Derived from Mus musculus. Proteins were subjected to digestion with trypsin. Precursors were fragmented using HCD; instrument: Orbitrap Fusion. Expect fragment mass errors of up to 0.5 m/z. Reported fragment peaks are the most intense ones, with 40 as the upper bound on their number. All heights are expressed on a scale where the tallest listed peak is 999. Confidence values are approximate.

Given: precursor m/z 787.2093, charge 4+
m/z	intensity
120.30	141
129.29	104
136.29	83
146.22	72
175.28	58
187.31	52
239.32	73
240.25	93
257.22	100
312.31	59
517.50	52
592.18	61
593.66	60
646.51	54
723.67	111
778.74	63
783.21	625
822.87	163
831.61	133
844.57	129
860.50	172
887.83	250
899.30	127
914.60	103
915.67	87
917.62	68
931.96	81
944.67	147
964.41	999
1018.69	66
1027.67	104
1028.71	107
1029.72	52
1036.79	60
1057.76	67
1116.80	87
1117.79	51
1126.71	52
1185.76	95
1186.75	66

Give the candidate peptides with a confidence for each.
QQPVDIPLRLLVPTQYVGAIIGKEGATIR (99%)

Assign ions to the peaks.
129.29 (b2++) | 136.29 (imm. Y) | 175.28 (y1) | 239.32 (b2-H2O) | 240.25 (b2-NH3) | 257.22 (b2) | 517.50 (y5) | 592.18 (y17+++) | 593.66 (y12++) | 646.51 (y6) | 778.74 (b7) | 822.87 (y23+++) | 831.61 (y8) | 860.50 (y24+++) | 887.83 (y17++) | 931.96 (b16++ or y26+++) | 944.67 (y9) | 1057.76 (y10) | 1185.76 (y12)

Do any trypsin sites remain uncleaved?
n = 2; after R9 and K23.

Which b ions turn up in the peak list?
b2 and b7.